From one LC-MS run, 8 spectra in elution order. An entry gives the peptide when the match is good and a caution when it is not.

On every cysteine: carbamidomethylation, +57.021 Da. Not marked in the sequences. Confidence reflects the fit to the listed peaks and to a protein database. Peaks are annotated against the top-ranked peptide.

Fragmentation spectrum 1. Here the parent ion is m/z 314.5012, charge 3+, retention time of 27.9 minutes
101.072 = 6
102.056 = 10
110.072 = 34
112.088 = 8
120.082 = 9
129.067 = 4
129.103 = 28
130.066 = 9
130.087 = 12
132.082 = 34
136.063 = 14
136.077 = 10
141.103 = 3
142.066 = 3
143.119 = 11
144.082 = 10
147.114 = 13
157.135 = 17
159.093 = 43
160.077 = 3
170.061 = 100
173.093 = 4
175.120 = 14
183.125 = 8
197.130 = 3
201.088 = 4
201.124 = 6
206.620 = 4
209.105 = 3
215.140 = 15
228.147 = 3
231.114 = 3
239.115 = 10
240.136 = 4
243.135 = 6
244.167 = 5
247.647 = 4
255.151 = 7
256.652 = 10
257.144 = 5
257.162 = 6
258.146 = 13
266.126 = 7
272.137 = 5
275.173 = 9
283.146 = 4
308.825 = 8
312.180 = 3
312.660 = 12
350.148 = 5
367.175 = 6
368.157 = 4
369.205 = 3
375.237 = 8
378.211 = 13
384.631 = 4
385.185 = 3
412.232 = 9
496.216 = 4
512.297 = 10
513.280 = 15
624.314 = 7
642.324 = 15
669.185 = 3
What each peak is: y1+ (147.114) | y2+ (275.173) | y3+ (412.232) | y3++ (206.620) | y4+ (513.280) | y4++ (257.144) | y5+ (642.324) | y6++ (378.211) | y1-H2O+ (129.103) | y1-NH3+ (130.087) | y2-H2O+ (257.162) | y2-NH3+ (258.146) | y5-H2O+ (624.314) | y5-H2O++ (312.660) | y6-H2O++ (369.205) | precursor-NH3+++ (308.825) | int ETH-H2O (350.148) | int THQ (367.175) | int ETH (368.157) | int ETHQ (496.216) | imm(Q) (101.072) | imm(E) (102.056) | imm(H) (110.072) | imm(W) (159.093)
Peptide: WLETHQK (99%)

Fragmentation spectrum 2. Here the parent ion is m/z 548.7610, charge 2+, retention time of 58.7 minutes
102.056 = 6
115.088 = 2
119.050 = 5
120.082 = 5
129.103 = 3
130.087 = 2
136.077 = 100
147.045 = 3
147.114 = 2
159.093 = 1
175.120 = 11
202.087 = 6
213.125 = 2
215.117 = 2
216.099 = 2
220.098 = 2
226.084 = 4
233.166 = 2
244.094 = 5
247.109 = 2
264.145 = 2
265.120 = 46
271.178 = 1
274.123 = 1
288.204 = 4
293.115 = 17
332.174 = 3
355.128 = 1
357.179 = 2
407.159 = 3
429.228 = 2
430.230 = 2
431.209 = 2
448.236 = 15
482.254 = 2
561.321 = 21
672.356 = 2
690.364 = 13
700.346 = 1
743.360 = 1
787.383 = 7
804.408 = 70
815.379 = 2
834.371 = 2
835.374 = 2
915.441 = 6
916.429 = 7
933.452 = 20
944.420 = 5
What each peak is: y1+ (175.120) | y2+ (288.204) | y3+ (448.236) | y4+ (561.321) | y5+ (690.364) | y6+ (804.408) | y7+ (933.452) | b2+ (293.115) | b3+ (407.159) | y2-NH3+ (271.178) | y3-NH3+ (431.209) | y5-H2O+ (672.356) | y6-NH3+ (787.383) | y7-H2O+ (915.441) | y7-NH3+ (916.429) | a2+ (265.120) | int EN-CO (216.099) | int EN-H2O (226.084) | int EN (244.094) | int LC (274.123) | int NEL (357.179) | imm(E) (102.056) | imm(Y) (136.077)
Peptide: YENELCLR (99%)

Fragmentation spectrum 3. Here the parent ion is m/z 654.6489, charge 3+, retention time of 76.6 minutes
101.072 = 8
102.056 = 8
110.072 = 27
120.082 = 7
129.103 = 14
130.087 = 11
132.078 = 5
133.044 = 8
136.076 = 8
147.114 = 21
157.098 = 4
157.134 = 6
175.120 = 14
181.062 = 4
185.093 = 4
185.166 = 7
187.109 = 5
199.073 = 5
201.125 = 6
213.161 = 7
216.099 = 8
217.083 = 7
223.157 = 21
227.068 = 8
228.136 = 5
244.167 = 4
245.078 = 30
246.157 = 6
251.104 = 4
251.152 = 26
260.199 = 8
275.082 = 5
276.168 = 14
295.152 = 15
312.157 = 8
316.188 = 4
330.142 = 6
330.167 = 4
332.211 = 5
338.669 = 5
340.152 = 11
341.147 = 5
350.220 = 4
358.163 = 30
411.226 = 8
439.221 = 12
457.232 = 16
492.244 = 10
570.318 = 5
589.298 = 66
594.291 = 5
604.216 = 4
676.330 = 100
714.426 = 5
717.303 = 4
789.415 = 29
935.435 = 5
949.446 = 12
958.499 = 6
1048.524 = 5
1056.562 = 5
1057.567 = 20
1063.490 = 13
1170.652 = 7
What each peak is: y1+ (175.120) | y2+ (276.168) | y4+ (492.244) | y5+ (589.298) | y5++ (295.152) | y6+ (676.330) | y6++ (338.669) | y7+ (789.415) | y8+ (949.446) | y9+ (1063.490) | b2+ (245.078) | b3+ (358.163) | b4+ (457.232) | b5+ (570.318) | b2-H2O+ (227.068) | b3-H2O+ (340.152) | b4-H2O+ (439.221) | a1+ (102.056) | a2+ (217.083) | a3+ (330.167) | int SP-CO (157.098) | int SP (185.093) | int IV-CO (185.166) | int IS (201.125) | int IV (213.161) | int SQ (216.099) | int LN (228.136) | int NC (275.082) | int NSQ (330.142) | imm(Q) (101.072) | imm(C(cam)) (133.044)
Peptide: EDIVLNSQNCISPSETR (99%)

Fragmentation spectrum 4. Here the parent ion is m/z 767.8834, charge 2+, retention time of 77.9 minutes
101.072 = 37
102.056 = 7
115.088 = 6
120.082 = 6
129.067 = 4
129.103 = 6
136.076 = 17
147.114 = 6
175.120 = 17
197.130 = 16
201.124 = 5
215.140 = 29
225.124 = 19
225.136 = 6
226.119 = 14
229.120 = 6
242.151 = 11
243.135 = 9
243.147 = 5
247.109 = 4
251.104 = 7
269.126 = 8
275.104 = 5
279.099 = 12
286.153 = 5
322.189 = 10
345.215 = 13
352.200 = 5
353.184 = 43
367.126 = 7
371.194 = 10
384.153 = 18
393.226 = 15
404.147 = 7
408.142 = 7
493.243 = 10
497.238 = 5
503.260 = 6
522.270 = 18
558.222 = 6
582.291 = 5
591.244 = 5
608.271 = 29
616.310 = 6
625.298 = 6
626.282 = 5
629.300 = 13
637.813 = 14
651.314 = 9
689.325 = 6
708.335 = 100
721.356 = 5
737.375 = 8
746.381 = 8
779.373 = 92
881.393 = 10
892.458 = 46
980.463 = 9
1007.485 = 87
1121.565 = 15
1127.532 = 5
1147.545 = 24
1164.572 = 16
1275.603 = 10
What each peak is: y1+ (175.120) | y2+ (322.189) | y3+ (393.226) | y4+ (522.270) | y5+ (651.314) | y6+ (708.335) | y7+ (779.373) | y8+ (892.458) | y9+ (1007.485) | y10+ (1164.572) | b2+ (243.135) | b3+ (371.194) | y10-NH3+ (1147.545) | y11-NH3+ (1275.603) | y11-H2O++ (637.813) | b2-H2O+ (225.124) | b3-H2O+ (353.184) | b5-H2O+ (625.298) | b5-NH3+ (626.282) | a1+ (102.056) | a2+ (215.140) | int AG (129.067) | int DL-CO (201.124) | int DL (229.120) | int LQ (242.151) | int QR(cit) (286.153) | imm(Q) (101.072) | imm(F) (120.082)
Peptide: ELQR(cit)DLAGEEAFR (99%)

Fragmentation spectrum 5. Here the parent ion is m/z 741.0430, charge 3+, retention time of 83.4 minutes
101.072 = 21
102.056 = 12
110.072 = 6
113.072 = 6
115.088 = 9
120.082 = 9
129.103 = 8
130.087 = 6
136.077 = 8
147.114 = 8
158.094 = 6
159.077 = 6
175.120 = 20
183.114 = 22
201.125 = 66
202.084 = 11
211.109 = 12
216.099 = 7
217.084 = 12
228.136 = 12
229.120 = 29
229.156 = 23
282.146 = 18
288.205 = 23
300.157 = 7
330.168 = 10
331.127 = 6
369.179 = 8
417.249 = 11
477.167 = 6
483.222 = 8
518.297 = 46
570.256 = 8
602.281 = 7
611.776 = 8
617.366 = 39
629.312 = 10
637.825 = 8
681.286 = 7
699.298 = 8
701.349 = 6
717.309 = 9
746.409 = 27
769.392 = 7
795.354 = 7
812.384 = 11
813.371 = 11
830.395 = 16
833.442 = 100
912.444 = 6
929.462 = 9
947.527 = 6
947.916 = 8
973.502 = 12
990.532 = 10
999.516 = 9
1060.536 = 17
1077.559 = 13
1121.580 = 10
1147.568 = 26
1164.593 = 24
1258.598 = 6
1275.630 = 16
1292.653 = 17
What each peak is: y1+ (175.120) | y2+ (288.205) | y3+ (417.249) | y4+ (518.297) | y5+ (617.366) | y6+ (746.409) | y7+ (833.442) | y8+ (990.532) | y9+ (1077.559) | y10+ (1164.593) | y11+ (1292.653) | b2+ (229.120) | b3+ (300.157) | b7+ (717.309) | b8+ (830.395) | b9+ (929.462) | y1-NH3+ (158.094) | y8-NH3+ (973.502) | y9-NH3+ (1060.536) | y10-NH3+ (1147.568) | y11-NH3+ (1275.630) | y11-H2O++ (637.825) | b2-H2O+ (211.109) | b3-H2O+ (282.146) | b4-H2O+ (369.179) | b5-H2O+ (483.222) | b6-H2O+ (570.256) | b7-H2O+ (699.298) | b8-H2O+ (812.384) | b8-NH3+ (813.371) | b9-NH3+ (912.444) | a1+ (102.056) | a2+ (201.125) | int AS (159.077) | int SN (202.084) | int QS (216.099) | int SE (217.084) | int VQ (228.136) | int SEL (330.168) | int NSE (331.127) | imm(Q) (101.072)
Peptide: EVASNSELVQSSR(cit)SEVTELR (99%)

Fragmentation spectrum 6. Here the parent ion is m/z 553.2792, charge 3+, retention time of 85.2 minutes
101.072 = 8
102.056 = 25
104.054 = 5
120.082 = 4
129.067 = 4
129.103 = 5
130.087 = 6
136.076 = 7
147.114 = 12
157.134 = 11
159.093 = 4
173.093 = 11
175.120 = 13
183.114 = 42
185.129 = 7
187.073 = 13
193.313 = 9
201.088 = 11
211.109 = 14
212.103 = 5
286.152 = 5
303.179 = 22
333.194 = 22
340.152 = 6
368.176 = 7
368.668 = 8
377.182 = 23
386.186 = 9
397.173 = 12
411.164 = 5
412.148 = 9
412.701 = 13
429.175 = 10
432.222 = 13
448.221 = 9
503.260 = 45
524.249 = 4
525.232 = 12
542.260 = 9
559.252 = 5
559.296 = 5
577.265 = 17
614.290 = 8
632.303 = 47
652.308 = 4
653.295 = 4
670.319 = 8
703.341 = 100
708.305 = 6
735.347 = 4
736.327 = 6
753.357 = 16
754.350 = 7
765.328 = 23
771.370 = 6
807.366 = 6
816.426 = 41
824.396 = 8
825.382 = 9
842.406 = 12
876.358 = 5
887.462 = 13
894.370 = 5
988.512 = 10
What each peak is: y1+ (175.120) | y2+ (303.179) | y3+ (432.222) | y4+ (503.260) | y5+ (632.303) | y6+ (703.341) | y7+ (816.426) | y8+ (887.462) | y9+ (988.512) | b4+ (429.175) | b5+ (542.260) | b6+ (670.319) | b7+ (771.370) | b8+ (842.406) | y2-NH3+ (286.152) | y5-H2O+ (614.290) | b4-H2O+ (411.164) | b4-NH3+ (412.148) | b5-H2O+ (524.249) | b5-NH3+ (525.232) | b6-H2O+ (652.308) | b6-NH3+ (653.295) | b7-H2O+ (753.357) | b8-H2O+ (824.396) | b8-NH3+ (825.382) | a1+ (101.072) | int AI-CO (157.134) | int TA (173.093) | int AI (185.129) | int N(deam)A (187.073) | int AE (201.088) | imm(E) (102.056)
Peptide: QN(deam)ANLQTAIAEAEQR (65%); QNAN(deam)LQTAIAEAEQR (30%)
Too few site-determining ions to place the modification firmly.

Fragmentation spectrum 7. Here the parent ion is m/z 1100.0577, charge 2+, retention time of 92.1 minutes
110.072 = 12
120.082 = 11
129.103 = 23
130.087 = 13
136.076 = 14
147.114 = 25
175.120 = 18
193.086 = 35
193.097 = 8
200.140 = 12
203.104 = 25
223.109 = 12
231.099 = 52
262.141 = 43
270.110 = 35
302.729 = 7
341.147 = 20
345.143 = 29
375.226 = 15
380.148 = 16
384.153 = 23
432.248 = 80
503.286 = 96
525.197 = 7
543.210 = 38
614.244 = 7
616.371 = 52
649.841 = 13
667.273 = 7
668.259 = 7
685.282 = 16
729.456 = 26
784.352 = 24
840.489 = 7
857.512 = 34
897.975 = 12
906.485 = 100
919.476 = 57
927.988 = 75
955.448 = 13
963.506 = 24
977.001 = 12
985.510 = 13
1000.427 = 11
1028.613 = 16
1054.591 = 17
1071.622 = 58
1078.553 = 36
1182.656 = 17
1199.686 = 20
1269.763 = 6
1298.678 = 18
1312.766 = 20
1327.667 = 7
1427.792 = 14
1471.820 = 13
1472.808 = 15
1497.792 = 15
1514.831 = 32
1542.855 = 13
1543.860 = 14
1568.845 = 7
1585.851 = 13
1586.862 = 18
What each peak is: y1+ (147.114) | y2+ (262.141) | y3+ (375.226) | y4+ (432.248) | y5+ (503.286) | y6+ (616.371) | y7+ (729.456) | y8+ (857.512) | y10+ (1071.622) | y11+ (1199.686) | y12+ (1312.766) | y13+ (1427.792) | y14+ (1514.831) | y15+ (1585.851) | y18++ (927.988) | b2+ (231.099) | b3+ (345.143) | b6+ (614.244) | b7+ (685.282) | b10+ (1000.427) | y1-H2O+ (129.103) | y1-NH3+ (130.087) | y8-NH3+ (840.489) | y10-NH3+ (1054.591) | y11-NH3+ (1182.656) | y14-NH3+ (1497.792) | y15-NH3+ (1568.845) | y18-NH3++ (919.476) | b7-H2O+ (667.273) | b7-NH3+ (668.259) | a2+ (203.104) | int PGD (270.110) | int ENP (341.147) | int NPGD (384.153) | int PGDASD (543.210) | y15+ 13C (1586.862)
Peptide: TENPGDASDLQGR(cit)QLLAGLDK (75%); TENPGDASDLQGRQ(deam)LLAGLDK (25%)
Too few site-determining ions to place the modification firmly.

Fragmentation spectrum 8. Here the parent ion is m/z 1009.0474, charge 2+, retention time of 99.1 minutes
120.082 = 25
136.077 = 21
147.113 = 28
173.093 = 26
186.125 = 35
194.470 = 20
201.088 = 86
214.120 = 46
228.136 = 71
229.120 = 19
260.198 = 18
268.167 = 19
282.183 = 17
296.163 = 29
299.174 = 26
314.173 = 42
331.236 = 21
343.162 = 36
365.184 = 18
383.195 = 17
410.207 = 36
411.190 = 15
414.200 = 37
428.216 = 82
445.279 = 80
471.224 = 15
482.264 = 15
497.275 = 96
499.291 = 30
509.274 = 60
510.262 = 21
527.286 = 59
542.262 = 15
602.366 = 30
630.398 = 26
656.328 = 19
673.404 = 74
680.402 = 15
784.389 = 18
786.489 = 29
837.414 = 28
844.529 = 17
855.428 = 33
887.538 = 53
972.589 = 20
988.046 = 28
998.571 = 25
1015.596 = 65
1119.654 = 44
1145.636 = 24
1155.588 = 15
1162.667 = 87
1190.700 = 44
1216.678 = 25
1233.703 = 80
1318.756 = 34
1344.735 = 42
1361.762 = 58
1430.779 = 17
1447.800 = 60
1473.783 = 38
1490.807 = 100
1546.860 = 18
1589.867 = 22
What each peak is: y1+ (147.113) | y2+ (260.198) | y3+ (331.236) | y5+ (602.366) | y6+ (673.404) | y7+ (786.489) | y8+ (887.538) | y9+ (1015.596) | y10+ (1162.667) | y11+ (1233.703) | y12+ (1361.762) | y13+ (1490.807) | y14+ (1589.867) | b2+ (201.088) | b3+ (314.173) | b4+ (428.216) | b5+ (527.286) | b6+ (656.328) | b7+ (784.389) | b8+ (855.428) | y9-NH3+ (998.571) | y9-H2O++ (499.291) | y10-NH3+ (1145.636) | y11-NH3+ (1216.678) | y12-NH3+ (1344.735) | y13-NH3+ (1473.783) | b3-H2O+ (296.163) | b4-H2O+ (410.207) | b4-NH3+ (411.190) | b5-H2O+ (509.274) | b5-NH3+ (510.262) | b8-H2O+ (837.414) | a2+ (173.093) | int NV-CO (186.125) | int NV (214.120) | int IN (228.136) | int VE (229.120) | int AIN (299.174) | int NVE (343.162) | int NVEQ (471.224) | imm(F) (120.082)
Peptide: EAINVEQAFQTIARN(deam)ALK (80%); EAINVEQAFQTIAR(cit)NALK (20%)
Too few site-determining ions to place the modification firmly.

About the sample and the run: In terms of species, the sample is from Homo sapiens. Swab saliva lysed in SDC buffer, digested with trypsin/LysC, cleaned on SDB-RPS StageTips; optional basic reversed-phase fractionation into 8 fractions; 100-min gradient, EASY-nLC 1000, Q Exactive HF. Recorded for this sample: material: saliva; clinical group: healthy; fraction: 1. Digested with trypsin. Ion dissociation was performed by HCD.